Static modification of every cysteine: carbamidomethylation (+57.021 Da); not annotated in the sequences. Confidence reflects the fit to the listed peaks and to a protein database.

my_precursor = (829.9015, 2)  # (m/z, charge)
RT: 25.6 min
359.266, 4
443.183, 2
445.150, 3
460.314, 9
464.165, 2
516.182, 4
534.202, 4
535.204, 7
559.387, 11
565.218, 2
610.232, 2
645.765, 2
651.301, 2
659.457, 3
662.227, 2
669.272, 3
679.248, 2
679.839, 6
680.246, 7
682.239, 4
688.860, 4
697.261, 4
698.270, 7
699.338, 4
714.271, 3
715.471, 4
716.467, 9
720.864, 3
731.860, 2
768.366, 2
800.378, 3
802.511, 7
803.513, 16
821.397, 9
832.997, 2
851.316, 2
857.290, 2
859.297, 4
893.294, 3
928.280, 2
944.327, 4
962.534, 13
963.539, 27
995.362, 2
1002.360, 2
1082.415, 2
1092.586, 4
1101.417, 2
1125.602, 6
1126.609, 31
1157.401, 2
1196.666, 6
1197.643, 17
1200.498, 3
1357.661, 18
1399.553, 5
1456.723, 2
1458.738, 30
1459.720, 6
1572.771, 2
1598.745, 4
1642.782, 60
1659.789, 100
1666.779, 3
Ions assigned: 359.266: y3 +VLK, 460.314: y4 +T, 559.387: y5 +V, 715.471: y7 +GV, 802.511: y8 +S, 962.534: y9 +C, 1125.602: y10 +Y, 534.202: b5, 697.261: b6 +Y, 857.290: b7 +C, 944.327: b8 +S, 445.150: b4-18, 516.182: b5-18, 679.248: b6-18, 680.246: b6-17, 1082.415: b10-18, 669.272: a6, 821.397: precursor-17^2+
First choice: SNTCAYCSGVVTVLK
Estimated probability: 99%
Lower-ranked matches: none in contention
Modified residues: only the fixed ones
Formula: C69H115N19O24S2
Precursor mass error: +4.9 ppm
Intensity explained: 19%
Cleavages seen: 7 of 14
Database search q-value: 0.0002
Observed mass: 1657.788 Da
Order not shown by the fragments: S1-A5, G9-V10, V13-K15

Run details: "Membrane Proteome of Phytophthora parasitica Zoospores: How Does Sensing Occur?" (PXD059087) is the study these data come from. organism=Phytophthora nicotianae. The sample: material: zoospore flagella membrane fraction; time: zoospore stage; medium: V8 liquid medium, then 2% water agar for 7 days, zoospores released in water; extract: membrane-enriched (Mem-PER), SDS-PAGE gel band in-gel tryptic digest. Digest: trypsin. Mass spectrometer used: timsTOF Pro.